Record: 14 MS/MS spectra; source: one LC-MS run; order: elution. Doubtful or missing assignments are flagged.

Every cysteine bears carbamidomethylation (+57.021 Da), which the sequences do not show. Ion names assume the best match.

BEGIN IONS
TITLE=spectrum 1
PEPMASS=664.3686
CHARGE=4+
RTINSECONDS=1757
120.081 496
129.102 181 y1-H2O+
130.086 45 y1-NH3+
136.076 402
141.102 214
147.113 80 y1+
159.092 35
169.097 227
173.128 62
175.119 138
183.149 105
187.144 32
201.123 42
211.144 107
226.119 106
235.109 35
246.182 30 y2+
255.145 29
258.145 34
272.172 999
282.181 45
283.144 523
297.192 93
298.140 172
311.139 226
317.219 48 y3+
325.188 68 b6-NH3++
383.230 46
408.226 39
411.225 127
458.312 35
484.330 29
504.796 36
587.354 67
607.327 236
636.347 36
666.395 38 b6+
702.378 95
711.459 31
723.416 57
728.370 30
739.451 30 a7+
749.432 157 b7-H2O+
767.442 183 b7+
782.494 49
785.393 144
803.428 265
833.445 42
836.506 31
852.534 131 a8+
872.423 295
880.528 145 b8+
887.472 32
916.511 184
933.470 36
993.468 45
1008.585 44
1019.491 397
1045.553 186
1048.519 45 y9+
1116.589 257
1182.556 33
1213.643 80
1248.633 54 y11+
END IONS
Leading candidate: IGREPITIPAGVTVTVDEHNHVAVK via the M+2 peak
ID confidence: fairly confident, 90%
Molecular formula: C117H194N34O36
Cleavages seen: 8 of 24
Precursor neutral mass: 2653.445 Da (M+2 peak)

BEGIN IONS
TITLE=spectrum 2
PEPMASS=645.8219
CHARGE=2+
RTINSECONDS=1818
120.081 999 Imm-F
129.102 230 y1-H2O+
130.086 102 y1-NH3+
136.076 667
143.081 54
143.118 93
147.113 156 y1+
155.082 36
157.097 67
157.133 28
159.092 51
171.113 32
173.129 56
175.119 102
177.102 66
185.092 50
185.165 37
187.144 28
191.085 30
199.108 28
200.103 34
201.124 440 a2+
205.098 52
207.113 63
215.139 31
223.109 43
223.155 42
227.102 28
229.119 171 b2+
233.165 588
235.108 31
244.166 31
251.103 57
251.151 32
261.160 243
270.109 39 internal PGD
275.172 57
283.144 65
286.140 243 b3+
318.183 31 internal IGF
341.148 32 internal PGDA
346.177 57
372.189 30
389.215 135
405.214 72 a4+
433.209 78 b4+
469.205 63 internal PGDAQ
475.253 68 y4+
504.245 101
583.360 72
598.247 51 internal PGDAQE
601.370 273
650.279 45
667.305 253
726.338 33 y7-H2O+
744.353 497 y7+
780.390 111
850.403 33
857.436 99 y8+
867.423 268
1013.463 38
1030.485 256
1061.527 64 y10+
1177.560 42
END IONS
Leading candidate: DIGFLPGDAQEK via the M+1 peak
ID confidence: confident, 99%
Molecular formula: C57H88N14O20
Cleavages seen: 6 of 11
Precursor neutral mass: 1289.629 Da (M+1 peak)

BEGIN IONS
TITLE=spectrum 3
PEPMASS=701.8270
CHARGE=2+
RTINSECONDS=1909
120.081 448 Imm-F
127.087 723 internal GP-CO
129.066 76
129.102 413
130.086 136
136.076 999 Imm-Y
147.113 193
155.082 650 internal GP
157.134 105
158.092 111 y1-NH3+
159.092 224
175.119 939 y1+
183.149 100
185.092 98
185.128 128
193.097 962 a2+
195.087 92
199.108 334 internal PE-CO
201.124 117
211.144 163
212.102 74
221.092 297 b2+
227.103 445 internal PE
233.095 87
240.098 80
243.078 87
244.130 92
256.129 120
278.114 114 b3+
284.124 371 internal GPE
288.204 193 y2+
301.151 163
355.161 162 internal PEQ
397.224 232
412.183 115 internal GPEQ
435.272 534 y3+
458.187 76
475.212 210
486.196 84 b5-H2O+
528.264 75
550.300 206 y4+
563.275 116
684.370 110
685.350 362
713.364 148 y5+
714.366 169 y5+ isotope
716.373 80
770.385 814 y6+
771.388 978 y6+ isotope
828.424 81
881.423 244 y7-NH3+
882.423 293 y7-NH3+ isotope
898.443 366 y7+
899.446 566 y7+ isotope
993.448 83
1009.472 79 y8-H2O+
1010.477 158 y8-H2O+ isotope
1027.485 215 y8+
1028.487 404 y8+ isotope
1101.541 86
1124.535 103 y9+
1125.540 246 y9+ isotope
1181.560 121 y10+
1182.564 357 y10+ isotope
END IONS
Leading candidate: GYGPEQGYDFLR via the M+1 peak
ID confidence: confident, 99%
Molecular formula: C64H88N16O20
Cleavages seen: 10 of 11
Precursor neutral mass: 1401.639 Da (M+1 peak)

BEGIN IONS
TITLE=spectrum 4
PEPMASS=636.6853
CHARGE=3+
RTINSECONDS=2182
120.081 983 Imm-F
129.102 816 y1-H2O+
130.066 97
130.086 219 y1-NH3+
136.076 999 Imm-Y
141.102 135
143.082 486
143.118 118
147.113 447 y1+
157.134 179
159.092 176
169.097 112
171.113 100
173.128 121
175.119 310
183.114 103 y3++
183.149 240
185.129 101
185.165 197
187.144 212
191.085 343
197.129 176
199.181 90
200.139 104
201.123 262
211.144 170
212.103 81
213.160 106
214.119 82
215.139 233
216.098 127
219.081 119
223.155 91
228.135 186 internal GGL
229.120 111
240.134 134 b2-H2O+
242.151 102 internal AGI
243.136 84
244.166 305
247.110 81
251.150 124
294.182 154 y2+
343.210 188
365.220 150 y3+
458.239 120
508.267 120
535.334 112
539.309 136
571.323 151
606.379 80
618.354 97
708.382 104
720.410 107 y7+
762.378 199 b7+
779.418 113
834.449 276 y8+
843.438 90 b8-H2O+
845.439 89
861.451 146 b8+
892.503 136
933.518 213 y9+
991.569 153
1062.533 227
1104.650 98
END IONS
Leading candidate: EKYGGLNVLVNNAGIAFK via the M+1 peak
ID confidence: confident, 99%
Molecular formula: C87H139N23O25
Cleavages seen: 8 of 17
Precursor neutral mass: 1907.034 Da (M+1 peak)

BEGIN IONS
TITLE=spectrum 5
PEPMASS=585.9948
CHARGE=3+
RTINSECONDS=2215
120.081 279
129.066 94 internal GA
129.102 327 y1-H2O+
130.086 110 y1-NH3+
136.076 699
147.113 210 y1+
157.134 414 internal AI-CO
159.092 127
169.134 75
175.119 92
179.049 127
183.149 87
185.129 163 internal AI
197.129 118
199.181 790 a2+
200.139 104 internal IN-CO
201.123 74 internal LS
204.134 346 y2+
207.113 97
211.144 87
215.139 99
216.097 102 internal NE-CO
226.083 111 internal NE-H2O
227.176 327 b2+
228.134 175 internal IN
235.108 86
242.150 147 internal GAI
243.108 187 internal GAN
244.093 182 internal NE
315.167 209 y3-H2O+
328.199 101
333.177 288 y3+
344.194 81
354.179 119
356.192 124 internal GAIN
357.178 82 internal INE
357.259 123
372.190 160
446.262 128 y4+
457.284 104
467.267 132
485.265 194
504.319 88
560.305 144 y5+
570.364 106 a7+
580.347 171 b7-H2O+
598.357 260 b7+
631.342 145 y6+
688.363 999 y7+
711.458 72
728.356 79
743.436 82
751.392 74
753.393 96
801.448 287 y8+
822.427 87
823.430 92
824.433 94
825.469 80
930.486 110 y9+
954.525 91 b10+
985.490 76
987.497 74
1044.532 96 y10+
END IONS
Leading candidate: ILSGVGAINELGANIEGK via the M+1 peak
ID confidence: confident, 99%
Molecular formula: C76H131N21O26
Cleavages seen: 12 of 17
Precursor neutral mass: 1754.963 Da (M+1 peak)

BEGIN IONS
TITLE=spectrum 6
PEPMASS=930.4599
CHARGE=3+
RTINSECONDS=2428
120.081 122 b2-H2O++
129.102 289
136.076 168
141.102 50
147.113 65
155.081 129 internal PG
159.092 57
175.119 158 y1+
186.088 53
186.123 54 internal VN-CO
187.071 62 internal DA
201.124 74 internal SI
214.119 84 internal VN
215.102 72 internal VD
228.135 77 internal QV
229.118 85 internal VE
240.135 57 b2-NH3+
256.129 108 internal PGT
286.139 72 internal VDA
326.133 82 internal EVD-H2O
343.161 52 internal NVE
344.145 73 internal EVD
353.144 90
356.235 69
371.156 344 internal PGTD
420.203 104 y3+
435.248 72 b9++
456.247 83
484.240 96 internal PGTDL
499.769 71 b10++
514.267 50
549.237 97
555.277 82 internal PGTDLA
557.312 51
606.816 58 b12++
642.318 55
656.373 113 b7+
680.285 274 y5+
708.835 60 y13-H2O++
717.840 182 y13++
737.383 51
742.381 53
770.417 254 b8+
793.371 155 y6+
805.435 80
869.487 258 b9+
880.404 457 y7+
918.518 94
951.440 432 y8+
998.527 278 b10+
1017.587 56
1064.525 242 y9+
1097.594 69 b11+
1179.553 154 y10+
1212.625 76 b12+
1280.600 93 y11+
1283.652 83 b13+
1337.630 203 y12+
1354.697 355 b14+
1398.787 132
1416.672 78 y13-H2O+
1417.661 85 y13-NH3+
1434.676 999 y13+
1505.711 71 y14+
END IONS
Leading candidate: KQVGGSVNVEVDAAPGTDLASIMENMR via the M+1 peak
ID confidence: confident, 99%
Molecular formula: C115H194N34O42S2
Cleavages seen: 18 of 26
Precursor neutral mass: 2788.358 Da (M+1 peak)

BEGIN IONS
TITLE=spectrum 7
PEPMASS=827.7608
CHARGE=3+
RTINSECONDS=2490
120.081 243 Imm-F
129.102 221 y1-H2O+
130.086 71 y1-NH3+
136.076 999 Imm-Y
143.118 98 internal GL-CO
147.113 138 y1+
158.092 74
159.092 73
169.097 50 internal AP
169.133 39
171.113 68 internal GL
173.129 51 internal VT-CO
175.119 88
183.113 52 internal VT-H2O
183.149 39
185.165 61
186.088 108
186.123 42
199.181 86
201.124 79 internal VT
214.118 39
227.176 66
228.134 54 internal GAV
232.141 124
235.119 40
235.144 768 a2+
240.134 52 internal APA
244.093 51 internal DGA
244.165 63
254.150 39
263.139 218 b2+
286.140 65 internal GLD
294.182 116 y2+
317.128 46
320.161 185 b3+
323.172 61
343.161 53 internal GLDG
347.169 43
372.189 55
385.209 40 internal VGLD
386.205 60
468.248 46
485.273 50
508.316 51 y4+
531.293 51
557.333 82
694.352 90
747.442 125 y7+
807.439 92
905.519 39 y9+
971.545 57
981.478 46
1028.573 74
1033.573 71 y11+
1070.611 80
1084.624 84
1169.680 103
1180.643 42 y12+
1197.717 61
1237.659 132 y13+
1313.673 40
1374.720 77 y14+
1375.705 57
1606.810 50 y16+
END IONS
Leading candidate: YVGLDGAVVTMHGFGASAPAATLFK via the M+1 peak
ID confidence: confident, 99%
Molecular formula: C114H174N28O32S
Cleavages seen: 12 of 24
Precursor neutral mass: 2480.261 Da (M+1 peak)

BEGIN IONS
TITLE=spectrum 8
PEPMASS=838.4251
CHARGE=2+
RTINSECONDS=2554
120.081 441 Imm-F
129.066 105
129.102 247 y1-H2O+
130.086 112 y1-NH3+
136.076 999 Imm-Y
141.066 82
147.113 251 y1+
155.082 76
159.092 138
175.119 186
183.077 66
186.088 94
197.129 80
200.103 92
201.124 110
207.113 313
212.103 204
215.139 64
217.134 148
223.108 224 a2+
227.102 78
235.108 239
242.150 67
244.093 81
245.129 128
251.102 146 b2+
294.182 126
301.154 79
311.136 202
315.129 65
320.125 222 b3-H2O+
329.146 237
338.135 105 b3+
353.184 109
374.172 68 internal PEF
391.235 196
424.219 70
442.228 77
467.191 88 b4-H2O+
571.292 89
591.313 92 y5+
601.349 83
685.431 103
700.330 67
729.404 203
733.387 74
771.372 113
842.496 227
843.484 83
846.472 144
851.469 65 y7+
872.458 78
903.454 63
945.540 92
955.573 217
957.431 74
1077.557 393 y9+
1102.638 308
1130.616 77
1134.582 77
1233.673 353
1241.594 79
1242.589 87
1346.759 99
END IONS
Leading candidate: SYSFLPEFLTNTQK via the M+1 peak
ID confidence: fairly confident, 85%
Molecular formula: C78H115N17O24
Cleavages seen: 6 of 13
Precursor neutral mass: 1674.836 Da (M+1 peak)

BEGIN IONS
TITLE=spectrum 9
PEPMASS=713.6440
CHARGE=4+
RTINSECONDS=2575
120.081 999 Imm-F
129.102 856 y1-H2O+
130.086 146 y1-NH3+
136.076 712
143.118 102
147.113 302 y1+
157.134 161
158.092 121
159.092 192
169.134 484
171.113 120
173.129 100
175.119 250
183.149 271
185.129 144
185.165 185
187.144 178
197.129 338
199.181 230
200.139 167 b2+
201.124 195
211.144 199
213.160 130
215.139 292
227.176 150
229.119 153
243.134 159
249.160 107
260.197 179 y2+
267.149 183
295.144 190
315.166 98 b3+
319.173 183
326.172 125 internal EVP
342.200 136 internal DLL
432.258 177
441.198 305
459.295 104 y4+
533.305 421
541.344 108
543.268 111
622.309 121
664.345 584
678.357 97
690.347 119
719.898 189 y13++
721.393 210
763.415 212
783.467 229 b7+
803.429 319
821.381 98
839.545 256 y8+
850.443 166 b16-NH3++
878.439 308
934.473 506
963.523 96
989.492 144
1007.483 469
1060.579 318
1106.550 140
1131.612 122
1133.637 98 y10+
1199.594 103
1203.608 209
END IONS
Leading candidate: AKDLLLEIGTEEVPAHFM[+15.9949]PGILAQLK via the M+2 peak
ID confidence: fairly confident, 90%
Molecular formula: C130H213N31O38S
Cleavages seen: 9 of 25
Precursor neutral mass: 2850.547 Da (M+2 peak)

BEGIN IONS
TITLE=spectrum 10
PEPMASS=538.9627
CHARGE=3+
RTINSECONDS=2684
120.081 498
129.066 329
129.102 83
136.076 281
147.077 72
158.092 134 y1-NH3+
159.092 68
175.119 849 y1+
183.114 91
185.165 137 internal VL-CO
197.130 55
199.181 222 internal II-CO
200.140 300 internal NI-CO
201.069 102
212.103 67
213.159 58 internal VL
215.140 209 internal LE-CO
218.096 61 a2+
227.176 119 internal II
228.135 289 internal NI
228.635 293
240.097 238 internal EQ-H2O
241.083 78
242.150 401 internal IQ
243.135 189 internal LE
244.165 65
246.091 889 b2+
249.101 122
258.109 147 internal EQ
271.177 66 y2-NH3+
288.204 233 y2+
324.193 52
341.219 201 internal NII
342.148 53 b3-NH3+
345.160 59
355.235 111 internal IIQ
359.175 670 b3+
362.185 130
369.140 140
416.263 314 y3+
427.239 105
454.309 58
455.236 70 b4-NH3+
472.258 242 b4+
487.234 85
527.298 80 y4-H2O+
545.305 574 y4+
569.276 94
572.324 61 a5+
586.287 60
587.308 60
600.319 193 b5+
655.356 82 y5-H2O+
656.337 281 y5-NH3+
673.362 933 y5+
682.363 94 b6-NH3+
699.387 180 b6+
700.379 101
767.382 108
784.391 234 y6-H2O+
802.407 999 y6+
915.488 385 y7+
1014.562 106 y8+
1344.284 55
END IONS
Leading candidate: MNIIQVLEQEQLR via the M+1 peak
ID confidence: confident, 99%
Molecular formula: C69H120N20O22S
Cleavages seen: 11 of 12
Precursor neutral mass: 1613.866 Da (M+1 peak)

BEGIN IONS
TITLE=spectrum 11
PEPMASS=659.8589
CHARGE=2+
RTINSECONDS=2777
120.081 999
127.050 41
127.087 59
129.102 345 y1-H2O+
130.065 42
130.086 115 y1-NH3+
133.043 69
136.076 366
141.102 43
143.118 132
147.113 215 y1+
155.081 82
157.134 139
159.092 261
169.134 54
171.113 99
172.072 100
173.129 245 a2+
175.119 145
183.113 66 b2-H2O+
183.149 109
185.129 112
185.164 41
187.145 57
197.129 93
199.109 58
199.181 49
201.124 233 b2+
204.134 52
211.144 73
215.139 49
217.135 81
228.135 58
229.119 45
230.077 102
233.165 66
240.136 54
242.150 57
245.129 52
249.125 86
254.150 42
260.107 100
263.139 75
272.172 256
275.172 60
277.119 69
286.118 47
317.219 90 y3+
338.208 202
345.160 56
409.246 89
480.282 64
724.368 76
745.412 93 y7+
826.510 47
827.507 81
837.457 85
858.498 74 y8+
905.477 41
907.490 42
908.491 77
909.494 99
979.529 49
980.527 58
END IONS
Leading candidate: SLMQLAEDLGIK via the M+1 peak
ID confidence: fairly confident, 85%
Molecular formula: C57H100N14O19S
Cleavages seen: 5 of 11
Precursor neutral mass: 1317.703 Da (M+1 peak)

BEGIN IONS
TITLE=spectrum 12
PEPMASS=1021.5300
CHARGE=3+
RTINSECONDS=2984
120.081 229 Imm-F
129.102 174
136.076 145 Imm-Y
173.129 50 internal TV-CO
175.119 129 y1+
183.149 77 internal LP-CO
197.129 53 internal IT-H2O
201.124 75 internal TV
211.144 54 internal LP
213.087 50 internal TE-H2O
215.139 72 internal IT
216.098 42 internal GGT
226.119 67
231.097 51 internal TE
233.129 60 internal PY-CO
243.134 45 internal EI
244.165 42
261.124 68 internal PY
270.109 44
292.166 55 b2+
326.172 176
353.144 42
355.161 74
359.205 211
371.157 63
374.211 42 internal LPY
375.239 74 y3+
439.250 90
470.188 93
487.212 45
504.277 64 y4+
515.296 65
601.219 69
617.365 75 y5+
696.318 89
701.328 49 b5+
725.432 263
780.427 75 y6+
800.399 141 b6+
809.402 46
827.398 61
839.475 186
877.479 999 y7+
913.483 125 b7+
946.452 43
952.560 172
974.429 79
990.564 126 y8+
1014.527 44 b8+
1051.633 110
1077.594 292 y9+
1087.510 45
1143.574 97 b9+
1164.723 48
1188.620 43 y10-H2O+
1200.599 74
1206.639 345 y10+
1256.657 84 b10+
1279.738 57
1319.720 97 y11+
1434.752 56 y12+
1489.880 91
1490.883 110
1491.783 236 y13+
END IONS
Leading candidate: YKFDFVITEIGGTVGDIESLPYLESIR via the M+1 peak
ID confidence: confident, 99%
Molecular formula: C142H217N31O44
Cleavages seen: 19 of 26
Precursor neutral mass: 3061.568 Da (M+1 peak)

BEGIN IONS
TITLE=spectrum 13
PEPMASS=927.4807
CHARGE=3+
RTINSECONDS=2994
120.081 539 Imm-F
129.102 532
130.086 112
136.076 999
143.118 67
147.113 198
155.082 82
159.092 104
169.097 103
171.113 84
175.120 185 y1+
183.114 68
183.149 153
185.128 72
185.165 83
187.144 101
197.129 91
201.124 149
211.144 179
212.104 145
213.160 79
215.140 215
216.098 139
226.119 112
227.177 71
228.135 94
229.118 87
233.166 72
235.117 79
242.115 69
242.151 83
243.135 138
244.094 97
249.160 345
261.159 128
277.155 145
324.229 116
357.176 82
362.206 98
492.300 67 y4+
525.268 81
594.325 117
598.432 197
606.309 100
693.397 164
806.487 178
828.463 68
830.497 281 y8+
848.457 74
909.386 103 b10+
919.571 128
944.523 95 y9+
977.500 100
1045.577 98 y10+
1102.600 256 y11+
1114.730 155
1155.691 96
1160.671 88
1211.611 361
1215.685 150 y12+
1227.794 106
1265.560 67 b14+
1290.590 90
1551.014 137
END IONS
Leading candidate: FVGMGGAMSALGADISVIGTNPAGIGLFR via the M+1 peak
ID confidence: fairly confident, 90%
Molecular formula: C123H199N33O36S2
Cleavages seen: 9 of 28
Precursor neutral mass: 2779.420 Da (M+1 peak)

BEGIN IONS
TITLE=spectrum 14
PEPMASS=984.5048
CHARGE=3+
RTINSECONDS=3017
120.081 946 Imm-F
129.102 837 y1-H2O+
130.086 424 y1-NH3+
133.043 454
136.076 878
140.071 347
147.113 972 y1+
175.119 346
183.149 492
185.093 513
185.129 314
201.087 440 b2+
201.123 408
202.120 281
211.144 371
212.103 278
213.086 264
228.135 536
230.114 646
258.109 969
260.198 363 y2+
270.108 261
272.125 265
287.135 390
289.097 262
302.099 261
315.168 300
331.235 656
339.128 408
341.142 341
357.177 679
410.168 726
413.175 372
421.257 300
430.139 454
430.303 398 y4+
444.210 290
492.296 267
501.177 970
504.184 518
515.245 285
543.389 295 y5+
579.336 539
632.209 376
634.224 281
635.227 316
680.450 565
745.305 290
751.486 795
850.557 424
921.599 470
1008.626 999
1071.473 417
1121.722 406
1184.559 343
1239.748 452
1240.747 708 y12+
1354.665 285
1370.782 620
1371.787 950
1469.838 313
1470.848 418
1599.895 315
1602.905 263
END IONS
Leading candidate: AEFDIMFGEGISRAGEIIDLGADLGIIK via the M+1 peak
ID confidence: tentative, 60%
Lower-ranked matches: IAQM[+15.9949]ADGLRQIASLDDPIGNGIMSHRR - doubtful, 15%
Precursor neutral mass: 2950.493 Da (M+1 peak)

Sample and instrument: The proteins were cleaved with trypsin. Mass spectrometer: Q Exactive HF. Fragmentation method: HCD.